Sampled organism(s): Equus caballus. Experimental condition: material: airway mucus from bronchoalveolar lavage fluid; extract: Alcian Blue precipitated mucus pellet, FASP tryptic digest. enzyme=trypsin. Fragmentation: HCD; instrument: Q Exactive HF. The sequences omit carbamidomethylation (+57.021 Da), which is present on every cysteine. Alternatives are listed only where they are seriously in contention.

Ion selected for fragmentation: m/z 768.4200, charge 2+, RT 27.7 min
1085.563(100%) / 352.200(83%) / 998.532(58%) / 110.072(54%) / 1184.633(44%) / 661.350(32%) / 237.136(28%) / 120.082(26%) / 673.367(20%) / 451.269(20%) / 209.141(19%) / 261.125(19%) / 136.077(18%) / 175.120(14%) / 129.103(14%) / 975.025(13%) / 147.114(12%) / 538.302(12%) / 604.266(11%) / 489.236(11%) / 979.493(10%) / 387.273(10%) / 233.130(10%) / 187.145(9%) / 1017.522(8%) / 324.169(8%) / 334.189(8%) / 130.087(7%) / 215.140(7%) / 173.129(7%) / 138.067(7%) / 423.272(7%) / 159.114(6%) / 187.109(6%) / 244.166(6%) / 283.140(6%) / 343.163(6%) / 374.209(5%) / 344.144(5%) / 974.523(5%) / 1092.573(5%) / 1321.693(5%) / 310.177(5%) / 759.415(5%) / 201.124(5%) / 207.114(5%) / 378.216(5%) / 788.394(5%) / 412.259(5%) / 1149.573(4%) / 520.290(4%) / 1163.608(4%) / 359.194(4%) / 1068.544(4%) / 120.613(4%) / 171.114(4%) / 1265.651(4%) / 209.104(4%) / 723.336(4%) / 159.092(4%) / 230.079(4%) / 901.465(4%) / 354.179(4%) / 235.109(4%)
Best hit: TLHVSPLDNGDLVR (confident, 99%)
Chemical formula: C66H110N20O22
Mass error: +9.8 ppm
Share of listed intensity explained: 68%
Cleavages seen: 8 of 13
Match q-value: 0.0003
Taxon: Equus caballus
Observed mass: 1534.825 Da
Residues whose order the peaks leave open: T1-L2, P6-L7, N9-D11, L12-V13
Fragment ions:
y10 1085.563
b3 352.200
y9 998.532
immonium H 110.072
y11 1184.633
y12^2 661.350
internal HV 237.136
y6 673.367
b4 451.269
internal HV-CO 209.141
y1 175.120
b5 538.302
y3 387.273
a2 187.145
internal HVS 324.169
b3-H2O 334.189
b2 215.140
a4 423.272
internal VS-CO 159.114
internal VS 187.109
internal LDN 343.163
y12 1321.693
p-H2O^2 759.415
y7 788.394
b5-H2O 520.290
y10-NH3 1068.544
internal DN 230.079